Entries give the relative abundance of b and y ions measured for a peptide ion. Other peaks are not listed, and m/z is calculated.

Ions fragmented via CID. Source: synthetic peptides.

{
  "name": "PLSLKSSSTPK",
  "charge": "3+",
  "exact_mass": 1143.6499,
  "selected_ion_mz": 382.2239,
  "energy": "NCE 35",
  "peak_list": [[467.764, 100, "y_9++"], [524.306, 67, "y_10++"], [606.309, 30, "y_6+"], [367.706, 23, "y_7++"], [539.355, 22, "b_5+"], [211.144, 18, "b_2+"], [519.277, 16, "y_5+"], [298.176, 13, "b_3+"], [303.658, 11, "y_6++"], [432.245, 11, "y_4+"], [411.260, 10, "b_4+"], [244.166, 9, "y_2+"], [270.181, 9, "b_5++"], [424.248, 7, "y_8++"], [147.113, 6, "y_1+"], [313.697, 5, "b_6++"], [499.779, 4, "b_10++"], [734.404, 4, "y_7+"], [173.110, 3, "y_3++"], [345.213, 3, "y_3+"], [451.253, 3, "b_9++"], [357.213, 2, "b_7++"], [901.499, 1, "b_9+"]]
}

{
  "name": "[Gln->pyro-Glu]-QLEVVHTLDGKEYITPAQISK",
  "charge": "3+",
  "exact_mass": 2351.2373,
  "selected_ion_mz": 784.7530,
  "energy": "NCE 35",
  "peak_list": [[744.425, 100, "y_7+"], [643.377, 92, "y_6+"], [1018.520, 82, "b_9+"], [900.978, 77, "y_16++"], [1020.572, 62, "y_9+"], [857.509, 54, "y_8+"], [667.869, 49, "y_12++"], [666.843, 38, "b_12++"], [832.449, 38, "y_15++"], [950.512, 37, "y_17++"], [748.375, 34, "b_13++"], [1149.615, 29, "y_10+"], [453.234, 22, "b_4+"], [354.166, 18, "b_3+"], [689.362, 18, "b_6+"], [1075.542, 18, "b_10+"], [855.441, 16, "b_15++"], [804.917, 14, "b_14++"], [903.493, 14, "b_8+"], [1003.515, 14, "b_18++"], [1203.637, 14, "b_11+"], [725.383, 13, "y_13++"], [790.409, 12, "b_7+"], [1060.057, 9, "b_19++"], [552.303, 8, "b_5+"], [1103.573, 6, "b_20++"], [546.325, 5, "y_5+"], [347.229, 4, "y_3+"], [639.359, 4, "y_11++"], [1000.047, 4, "y_18++"], [234.145, 3, "y_2+"], [602.322, 3, "b_11++"], [939.486, 3, "b_17++"], [225.123, 2, "b_2+"], [475.287, 2, "y_4+"], [575.311, 2, "y_10++"], [1064.568, 2, "y_19++"], [1332.679, 2, "b_12+"], [1334.731, 2, "y_12+"], [322.192, 1, "y_6++"], [372.716, 1, "y_7++"], [538.275, 1, "b_10++"], [1608.827, 1, "b_14+"]]
}

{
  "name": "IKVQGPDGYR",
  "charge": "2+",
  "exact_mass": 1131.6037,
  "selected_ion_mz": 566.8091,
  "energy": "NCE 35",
  "peak_list": [[891.432, 100, "y_8+"], [664.305, 48, "y_6+"], [510.231, 47, "y_4+"], [792.363, 43, "y_7+"], [395.204, 35, "y_3+"], [738.414, 25, "b_7+"], [242.186, 20, "b_2+"], [341.255, 16, "b_3+"], [607.283, 15, "y_5+"], [526.335, 8, "b_5+"], [396.685, 6, "y_7++"], [469.313, 6, "b_4+"], [795.436, 6, "b_8+"], [338.182, 4, "y_2+"], [958.499, 4, "b_9+"], [175.119, 3, "y_1+"], [446.220, 3, "y_8++"], [369.711, 2, "b_7++"], [479.753, 2, "b_9++"], [623.388, 1, "b_6+"]]
}

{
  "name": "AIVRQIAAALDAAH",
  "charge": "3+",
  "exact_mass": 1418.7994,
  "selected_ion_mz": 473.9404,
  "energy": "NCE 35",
  "peak_list": [[447.780, 100, "b_9++"], [413.178, 89, "y_4+"], [526.262, 65, "y_5+"], [504.322, 62, "b_10++"], [376.742, 59, "b_7++"], [668.336, 46, "y_7+"], [412.261, 41, "b_8++"], [618.346, 41, "y_12++"], [597.299, 40, "y_6+"], [334.672, 21, "y_7++"], [341.224, 17, "b_6++"], [752.478, 15, "b_7+"], [299.153, 14, "y_6++"], [561.835, 14, "b_11++"], [894.552, 13, "b_9+"], [739.373, 11, "y_8+"], [823.515, 10, "b_8+"], [568.357, 9, "b_5+"], [681.441, 9, "b_6+"], [370.190, 8, "y_8++"], [263.635, 7, "y_5++"], [298.151, 7, "y_3+"], [490.762, 6, "y_10++"], [185.128, 5, "b_2+"], [426.732, 3, "y_9++"], [440.298, 3, "b_4+"], [632.872, 3, "b_13++"], [156.077, 2, "y_1+"], [227.114, 2, "y_2+"], [284.197, 2, "b_3+"]]
}

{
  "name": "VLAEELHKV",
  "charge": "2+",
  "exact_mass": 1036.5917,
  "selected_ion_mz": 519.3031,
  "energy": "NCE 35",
  "peak_list": [[825.446, 100, "y_7+"], [469.769, 81, "y_8++"], [413.239, 53, "b_4+"], [213.160, 31, "b_2+"], [460.764, 20, "b_8++"], [754.409, 20, "y_6+"], [792.425, 17, "b_7+"], [496.324, 16, "y_4+"], [246.181, 14, "y_2+"], [625.367, 14, "y_5+"], [383.240, 11, "y_3+"], [284.197, 7, "b_3+"], [938.531, 6, "y_8+"], [655.366, 4, "b_6+"], [542.282, 3, "b_5+"], [920.520, 2, "b_8+"], [377.708, 1, "y_6++"]]
}

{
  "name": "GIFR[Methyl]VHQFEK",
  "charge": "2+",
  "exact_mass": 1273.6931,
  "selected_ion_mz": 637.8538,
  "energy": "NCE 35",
  "peak_list": [[564.801, 100, "b_9++"], [724.425, 32, "b_6+"], [999.552, 27, "b_8+"], [852.484, 23, "b_7+"], [500.280, 22, "b_8++"], [426.746, 21, "b_7++"], [551.282, 20, "y_4+"], [423.224, 17, "y_3+"], [1128.595, 10, "b_9+"], [587.366, 9, "b_5+"], [276.155, 7, "y_2+"], [552.801, 6, "y_8++"], [609.343, 6, "y_9++"], [688.341, 6, "y_5+"], [488.298, 5, "b_4+"], [787.410, 3, "y_6+"], [479.267, 2, "y_7++"], [318.181, 1, "b_3+"], [362.716, 1, "b_6++"], [957.526, 1, "y_7+"]]
}

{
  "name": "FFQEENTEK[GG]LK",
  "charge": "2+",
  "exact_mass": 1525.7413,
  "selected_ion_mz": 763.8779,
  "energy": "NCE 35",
  "peak_list": [[1104.553, 100, "y_8+"], [975.511, 77, "y_7+"], [846.468, 75, "y_6+"], [616.810, 73, "y_9++"], [502.335, 61, "y_3+"], [732.425, 53, "y_5+"], [631.377, 41, "y_4+"], [690.344, 39, "y_10++"], [423.203, 30, "b_3+"], [1380.643, 29, "b_10+"], [1232.612, 28, "y_9+"], [681.288, 26, "b_5+"], [295.144, 22, "b_2+"], [552.245, 21, "b_4+"], [1267.559, 20, "b_9+"], [1025.421, 15, "b_8+"], [260.197, 14, "y_2+"], [795.331, 10, "b_6+"], [896.378, 10, "b_7+"], [552.780, 9, "y_8++"], [423.738, 7, "y_6++"], [488.259, 2, "y_7++"], [634.283, 2, "b_9++"]]
}